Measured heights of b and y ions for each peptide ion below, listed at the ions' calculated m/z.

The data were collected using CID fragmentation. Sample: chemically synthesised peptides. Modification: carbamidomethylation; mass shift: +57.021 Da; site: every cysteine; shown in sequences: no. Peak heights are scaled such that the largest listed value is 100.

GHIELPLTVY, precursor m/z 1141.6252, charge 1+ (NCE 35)
382.197 1 y3
437.214 8 b4
495.281 1 y4
550.298 36 b5
592.334 19 y5
647.351 3 b6
705.418 6 y6
760.435 12 b7
834.461 1 y7
861.483 26 b8
947.545 1 y8
960.551 100 b9
1084.604 1 y9

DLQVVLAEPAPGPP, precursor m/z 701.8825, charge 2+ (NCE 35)
213.123 2 y2
229.118 9 b2
270.145 2 y3
357.177 5 b3
367.198 10 y4
438.235 4 y5
456.245 9 b4
535.287 21 y6
555.314 24 b5
664.330 100 y7
668.398 29 b6
735.367 9 y8
739.435 55 b7
848.451 29 y9
868.477 17 b8
947.520 14 y10
965.530 12 b9
1036.567 15 b10
1046.588 4 y11
1133.620 1 b11
1174.647 7 y12
1190.642 6 b12
1287.694 19 b13
1287.731 19 y13

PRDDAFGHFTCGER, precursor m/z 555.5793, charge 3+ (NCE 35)
175.119 8 y1
181.095 1 y3 2+
185.098 2 b3 2+
242.611 2 b4 2+
254.161 7 b2
261.110 2 y4 2+
278.130 1 b5 2+
304.162 2 y2
311.634 2 y5 2+
361.183 8 y3
369.188 4 b3
380.175 1 b7 2+
385.169 5 y6 2+
448.704 100 b8 2+
453.698 28 y7 2+
482.209 11 y8 2+
484.215 35 b4
521.214 27 y4
522.238 45 b9 2+
572.762 7 b10 2+
591.261 38 y10 2+
622.261 89 y5
648.775 7 y11 2+
652.777 4 b11 2+
681.288 4 b12 2+
702.321 28 b6
706.288 13 y12 2+
745.810 20 b13 2+
759.342 62 b7
769.330 93 y6
784.339 4 y13 2+
896.401 10 b8
906.389 6 y7
963.410 5 y8
1043.469 1 b9
1181.516 1 y10
1296.543 1 y11

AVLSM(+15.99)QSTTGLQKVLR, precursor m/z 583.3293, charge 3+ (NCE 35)
171.113 2 b2
175.119 1 y1
194.139 1 y3 2+
258.187 1 y4 2+
284.197 3 b3
288.203 1 y2
322.216 1 y5 2+
371.229 1 b4
378.758 1 y6 2+
387.271 1 y3
407.269 1 y7 2+
457.793 1 y8 2+
508.317 2 y9 2+
515.366 1 y4
518.264 1 b5
551.833 5 y10 2+
615.862 8 y11 2+
643.425 1 y5
646.323 1 b6
681.358 1 b13 2+
689.380 12 y12 2+
730.893 1 b14 2+
732.896 63 y13 2+
733.355 63 b7
756.509 1 y6
787.435 1 b15 2+
789.438 100 y14 2+
813.531 1 y7
834.403 1 b8
838.972 1 y15 2+
914.578 1 y8
935.450 1 b9
992.472 1 b10
1015.626 1 y9
1102.658 1 y10
1105.556 1 b11
1230.716 1 y11
1233.614 1 b12
1361.709 1 b13

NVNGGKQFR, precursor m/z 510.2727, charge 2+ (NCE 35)
175.119 24 y1
214.119 13 b2
289.674 2 y4 2+
318.185 3 y5 2+
322.187 17 y2
328.162 18 b3
346.696 13 y6 2+
385.183 10 b4
403.717 92 y7 2+
423.217 5 b8 2+
442.204 15 b5
450.246 42 y3
453.251 100 y8 2+
570.299 4 b6
578.341 11 y4
635.362 19 y5
692.384 63 y6
698.358 5 b7
806.427 66 y7
845.426 14 b8
905.495 1 y8

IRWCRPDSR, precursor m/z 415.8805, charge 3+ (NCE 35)
175.119 3 y1
189.093 1 y3 2+
237.619 3 y4 2+
262.151 75 y2
270.192 4 b2
308.655 1 b4 2+
377.178 2 y3
386.705 19 b5 2+
395.685 6 y6 2+
435.232 1 b6 2+
456.272 6 b3
474.231 12 y4
488.725 12 y7 2+
492.745 100 b7 2+
536.261 4 b8 2+
566.775 1 y8 2+
616.302 2 b4
630.332 1 y5
772.404 1 b5
869.456 1 b6

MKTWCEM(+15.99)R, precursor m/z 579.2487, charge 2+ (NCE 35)
175.119 1 y1
260.143 20 b2
274.138 1 b4 2+
306.117 1 y4 2+
322.154 8 y2
354.154 1 b5 2+
361.190 5 b3
399.157 1 y5 2+
449.681 1 y6 2+
451.197 3 y3
492.193 1 b7 2+
513.728 12 y7 2+
547.270 100 b4
611.228 9 y4
707.300 1 b5
797.307 24 y5
836.343 9 b6
898.355 62 y6
983.378 1 b7
1026.450 1 y7

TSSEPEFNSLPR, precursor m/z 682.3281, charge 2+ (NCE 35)
189.087 1 b2
272.172 15 y2
276.119 1 b3
367.203 1 y6 2+
385.256 4 y3
405.162 14 b4
431.725 1 y7 2+
472.288 6 y4
480.251 39 y8 2+
502.214 1 b5
544.772 2 y9 2+
586.331 8 y5
588.288 9 y10 2+
631.257 2 b6
631.804 2 y11 2+
733.399 6 y6
778.325 3 b7
862.442 3 y7
892.368 2 b8
959.495 100 y8
979.400 1 b9
1088.537 4 y9
1092.484 9 b10
1175.569 6 y10
1189.537 1 b11
1262.601 1 y11

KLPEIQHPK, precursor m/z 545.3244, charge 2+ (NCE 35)
242.186 12 b2
244.166 7 y2
255.145 1 y4 2+
291.186 1 b5 2+
339.239 1 b3
355.216 1 b6 2+
376.208 1 y6 2+
381.224 4 y3
423.745 1 b7 2+
424.735 56 y7 2+
468.282 2 b4
472.272 4 b8 2+
481.277 42 y8 2+
509.283 4 y4
581.366 2 b5
622.367 5 y5
709.424 1 b6
751.410 3 y6
846.483 14 b7
848.462 100 y7
943.536 2 b8
961.547 12 y8